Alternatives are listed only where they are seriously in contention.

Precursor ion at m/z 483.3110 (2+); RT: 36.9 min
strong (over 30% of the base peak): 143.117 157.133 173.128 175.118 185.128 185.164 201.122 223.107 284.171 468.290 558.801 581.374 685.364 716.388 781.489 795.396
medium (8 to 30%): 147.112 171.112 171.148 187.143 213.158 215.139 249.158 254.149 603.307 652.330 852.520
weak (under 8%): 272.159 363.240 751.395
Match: LASIIALHK (secure)
PTMs: none; Precursor error: +0.5 ppm; Bonds covered: 7 of 8; Measured neutral mass: 964.607 Da; Order taken from the database: A6-L7
Ions assigned:
m/z 781.489: y7
m/z 157.133: a2
m/z 185.128: b2
m/z 581.374: y5
m/z 201.122: internal SI
m/z 173.128: internal SI-CO
m/z 468.290: y4
m/z 284.171: y2
m/z 147.112: y1
m/z 852.520: y8
m/z 254.149: b3-H2O
m/z 272.159: b3

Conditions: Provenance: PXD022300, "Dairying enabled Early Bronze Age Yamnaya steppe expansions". Cleavage enzyme: trypsin. These spectra were measured on Q Exactive HF.